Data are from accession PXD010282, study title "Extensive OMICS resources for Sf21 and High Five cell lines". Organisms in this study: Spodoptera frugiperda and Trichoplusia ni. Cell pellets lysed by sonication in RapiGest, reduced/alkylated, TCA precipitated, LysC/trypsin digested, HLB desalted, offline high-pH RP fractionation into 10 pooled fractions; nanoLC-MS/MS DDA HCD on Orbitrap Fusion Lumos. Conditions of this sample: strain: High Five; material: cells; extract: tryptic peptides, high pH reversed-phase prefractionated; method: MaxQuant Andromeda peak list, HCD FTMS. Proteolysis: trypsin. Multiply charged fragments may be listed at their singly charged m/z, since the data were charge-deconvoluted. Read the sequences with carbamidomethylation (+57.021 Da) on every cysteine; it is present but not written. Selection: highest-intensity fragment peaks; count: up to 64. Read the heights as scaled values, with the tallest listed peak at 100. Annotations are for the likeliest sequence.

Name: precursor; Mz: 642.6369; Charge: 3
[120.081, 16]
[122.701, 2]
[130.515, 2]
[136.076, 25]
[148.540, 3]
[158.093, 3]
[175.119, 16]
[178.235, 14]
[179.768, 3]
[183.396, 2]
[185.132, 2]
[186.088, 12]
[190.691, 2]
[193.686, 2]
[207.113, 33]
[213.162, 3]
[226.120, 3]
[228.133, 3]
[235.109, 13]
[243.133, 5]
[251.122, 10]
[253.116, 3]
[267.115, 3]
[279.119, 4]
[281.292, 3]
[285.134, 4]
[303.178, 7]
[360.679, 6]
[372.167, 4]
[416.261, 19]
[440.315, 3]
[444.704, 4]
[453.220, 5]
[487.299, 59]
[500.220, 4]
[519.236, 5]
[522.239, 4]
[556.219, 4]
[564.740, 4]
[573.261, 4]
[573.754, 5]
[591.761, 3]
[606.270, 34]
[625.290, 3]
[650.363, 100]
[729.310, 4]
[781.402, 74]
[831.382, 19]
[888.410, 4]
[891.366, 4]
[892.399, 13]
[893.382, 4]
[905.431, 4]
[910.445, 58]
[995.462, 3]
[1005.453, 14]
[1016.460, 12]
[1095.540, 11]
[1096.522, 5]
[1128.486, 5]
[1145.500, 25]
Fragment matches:
175.119  y1 +R
303.178  y2 +Q
416.261  y3 +L
487.299  y4 +A
650.363  y5 +Y
781.402  y6 +M
910.445  y7 +E
1095.540  y9 +GQ
235.109  b2 +SF
519.236  b4 +FH
606.270  b5 +S
831.382  b7 +PQ
888.410  b8 +G
444.704  b8++
1016.460  b9 +Q
1145.500  b10 +E
573.261  b10++
158.093  y1-NH3
500.220  b9-NH3++
1128.486  b10-NH3
564.740  b10-NH3++
207.113  a2
186.088  int. QG
226.120  int. PQ
285.134  int. FH
372.167  int. FHS
120.081  immonium F
136.076  immonium Y
Candidate: SFFHSPQGQEMYALQR [99%]
Formula: C86H124N24O25S
Monoisotopic mass: 1924.8890 Da